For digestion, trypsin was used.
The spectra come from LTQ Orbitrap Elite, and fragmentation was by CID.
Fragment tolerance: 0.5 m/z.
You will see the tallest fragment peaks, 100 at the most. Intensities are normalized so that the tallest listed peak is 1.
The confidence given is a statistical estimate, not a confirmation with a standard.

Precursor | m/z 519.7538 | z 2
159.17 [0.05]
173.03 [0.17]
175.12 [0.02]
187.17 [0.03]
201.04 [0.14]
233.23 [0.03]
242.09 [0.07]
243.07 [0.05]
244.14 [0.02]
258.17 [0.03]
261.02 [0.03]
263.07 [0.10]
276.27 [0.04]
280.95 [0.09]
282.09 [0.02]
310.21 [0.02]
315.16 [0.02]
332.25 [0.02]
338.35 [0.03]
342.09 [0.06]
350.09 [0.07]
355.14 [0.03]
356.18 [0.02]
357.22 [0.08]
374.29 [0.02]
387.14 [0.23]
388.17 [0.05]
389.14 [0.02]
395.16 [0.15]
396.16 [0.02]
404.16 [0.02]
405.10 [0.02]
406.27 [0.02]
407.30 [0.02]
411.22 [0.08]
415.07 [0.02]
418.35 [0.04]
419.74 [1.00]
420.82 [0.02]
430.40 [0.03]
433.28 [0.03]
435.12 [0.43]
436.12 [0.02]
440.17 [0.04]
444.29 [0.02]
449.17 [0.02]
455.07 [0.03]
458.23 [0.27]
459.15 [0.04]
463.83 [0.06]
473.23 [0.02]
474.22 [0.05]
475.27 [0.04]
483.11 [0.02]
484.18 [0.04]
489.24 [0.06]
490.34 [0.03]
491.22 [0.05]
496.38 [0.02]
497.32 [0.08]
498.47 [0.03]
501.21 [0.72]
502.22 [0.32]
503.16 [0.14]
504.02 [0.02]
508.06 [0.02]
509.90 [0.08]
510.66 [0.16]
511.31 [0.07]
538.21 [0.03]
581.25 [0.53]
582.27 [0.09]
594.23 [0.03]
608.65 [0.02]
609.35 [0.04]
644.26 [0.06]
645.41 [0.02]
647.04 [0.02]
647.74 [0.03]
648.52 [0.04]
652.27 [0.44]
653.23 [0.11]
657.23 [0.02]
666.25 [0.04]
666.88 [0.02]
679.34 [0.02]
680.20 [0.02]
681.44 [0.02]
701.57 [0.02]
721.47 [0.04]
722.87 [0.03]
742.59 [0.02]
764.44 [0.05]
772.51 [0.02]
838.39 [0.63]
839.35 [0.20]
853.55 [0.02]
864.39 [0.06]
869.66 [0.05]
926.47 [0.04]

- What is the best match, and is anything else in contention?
  SLWAGEGYR
Match confidence: 0.99
Other contenders: none

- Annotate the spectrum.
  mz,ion
173.03,a2
175.12,y1
201.04,b2
263.07,y4(2+)
387.14,b3
388.17,b3 13C
395.16,y3
396.16,y3 13C
419.74,y7(2+)
440.17,b4-H2O
458.23,b4
459.15,b4 13C
497.32,b5-H2O
498.47,b5-H2O 13C
510.66,precursor-H2O(2+)
581.25,y5
582.27,y5 13C
644.26,b6
645.41,b6 13C
652.27,y6
653.23,y6 13C
838.39,y7
839.35,y7 13C
864.39,b8

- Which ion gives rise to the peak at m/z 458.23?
  It is b4 at m/z 458.23: the first 4 residues (SLWA), charge 1+.

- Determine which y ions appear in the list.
  y1, y3, y4, y5, y6 and y7.

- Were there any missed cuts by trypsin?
  Zero.

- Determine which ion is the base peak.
  m/z 419.74, ion y7(2+), the last 7 residues (WAGEGYR), charge 2+.